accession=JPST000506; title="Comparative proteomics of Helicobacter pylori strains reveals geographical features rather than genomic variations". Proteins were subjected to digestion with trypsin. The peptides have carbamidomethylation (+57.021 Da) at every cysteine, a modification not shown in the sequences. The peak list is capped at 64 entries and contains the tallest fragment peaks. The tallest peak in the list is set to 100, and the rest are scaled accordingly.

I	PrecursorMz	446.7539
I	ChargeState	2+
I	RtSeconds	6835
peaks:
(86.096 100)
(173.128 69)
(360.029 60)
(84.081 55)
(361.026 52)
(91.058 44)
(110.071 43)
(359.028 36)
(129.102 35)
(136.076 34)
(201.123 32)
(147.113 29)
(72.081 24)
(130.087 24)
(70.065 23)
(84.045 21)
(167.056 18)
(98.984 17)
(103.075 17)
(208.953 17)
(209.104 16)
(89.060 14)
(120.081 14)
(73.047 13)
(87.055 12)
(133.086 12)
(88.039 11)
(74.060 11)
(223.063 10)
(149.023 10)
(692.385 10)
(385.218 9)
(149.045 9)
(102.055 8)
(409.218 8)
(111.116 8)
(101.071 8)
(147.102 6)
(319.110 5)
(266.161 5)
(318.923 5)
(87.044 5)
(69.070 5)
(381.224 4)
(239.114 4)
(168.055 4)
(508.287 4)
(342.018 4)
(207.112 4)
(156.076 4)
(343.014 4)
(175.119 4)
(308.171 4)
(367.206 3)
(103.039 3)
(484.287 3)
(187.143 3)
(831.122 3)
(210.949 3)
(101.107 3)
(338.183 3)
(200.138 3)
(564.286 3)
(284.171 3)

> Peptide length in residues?
Residue count: 8.

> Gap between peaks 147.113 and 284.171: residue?
The observed gap, 137.058, agrees with the residue mass of histidine (H), 137.059.

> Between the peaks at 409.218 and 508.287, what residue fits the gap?
The gap comes to 99.069. The residue that fits is valine (V), residue mass 99.068.

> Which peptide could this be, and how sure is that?
#1 SLAHVTHK	98%

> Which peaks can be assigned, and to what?
y1 147.113; y2 284.171; y3 385.218; y4 484.287; y6 692.385; b2 201.123; b4 409.218; b5 508.287; y1-H2O 129.102; y1-NH3 130.087; y2-H2O 266.161; y3-H2O 367.206; y6-NH3++ 338.183; a2 173.128; a4 381.224; internal-AHV 308.171; imm. V 72.081; imm. T 74.060; imm. K-NH3 84.081; imm. L/I 86.096; imm. K 101.107; imm. H 110.071

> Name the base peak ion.
For m/z 86.096, the assignment is imm. L/I: the immonium ion of leucine or isoleucine.